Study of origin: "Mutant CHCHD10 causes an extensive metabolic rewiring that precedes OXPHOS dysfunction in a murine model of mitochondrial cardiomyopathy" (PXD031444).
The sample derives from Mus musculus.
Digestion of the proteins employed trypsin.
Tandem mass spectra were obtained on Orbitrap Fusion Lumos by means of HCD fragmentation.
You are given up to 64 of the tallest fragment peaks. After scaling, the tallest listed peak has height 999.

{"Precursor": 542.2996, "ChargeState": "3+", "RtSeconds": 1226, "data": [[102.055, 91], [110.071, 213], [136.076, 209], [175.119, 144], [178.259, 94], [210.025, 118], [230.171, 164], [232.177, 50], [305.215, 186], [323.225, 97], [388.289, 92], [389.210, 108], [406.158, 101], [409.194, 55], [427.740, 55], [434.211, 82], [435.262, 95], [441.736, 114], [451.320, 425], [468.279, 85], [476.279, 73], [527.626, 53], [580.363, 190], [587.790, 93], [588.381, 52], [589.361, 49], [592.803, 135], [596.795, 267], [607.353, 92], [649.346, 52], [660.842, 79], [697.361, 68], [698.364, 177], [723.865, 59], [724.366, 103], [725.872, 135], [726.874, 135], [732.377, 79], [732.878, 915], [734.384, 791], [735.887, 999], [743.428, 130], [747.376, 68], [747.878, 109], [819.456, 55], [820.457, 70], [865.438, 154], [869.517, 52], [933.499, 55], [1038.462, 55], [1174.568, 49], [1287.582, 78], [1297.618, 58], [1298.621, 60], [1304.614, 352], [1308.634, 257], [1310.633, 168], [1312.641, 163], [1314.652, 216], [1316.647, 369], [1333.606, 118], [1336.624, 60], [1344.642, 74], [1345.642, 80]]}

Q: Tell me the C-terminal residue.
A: K, that is, lysine.

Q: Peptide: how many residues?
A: The peptide is 7 residues long.

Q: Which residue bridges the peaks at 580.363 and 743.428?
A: Observed difference: 163.065. Matching residue: tyrosine (Y). Residue mass: 163.063.

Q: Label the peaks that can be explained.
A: y(1) (451.320); y(2) (580.363); y(3) (743.428); b(1) (468.279); b(4)^2 (441.736); b(6) (1174.568); b(6)^2 (587.790); b(2)-NH3 (607.353); b(4)-NH3 (865.438); imm E (102.055); imm Y (136.076); cleaved tag (305.215)

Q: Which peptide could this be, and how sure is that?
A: {"(+304.21)-YREEYEK(+304.21)": "secure, 98%"}
Probably co-isolated: (+304.21)-GNIETNHNLPPSHK(+304.21), charge 4, m/z 542.31; its peaks: b(2) (476.279); y(2) (588.381); b(3) (589.361); b(5) (819.456); y(5) (869.517); b(6) (933.499)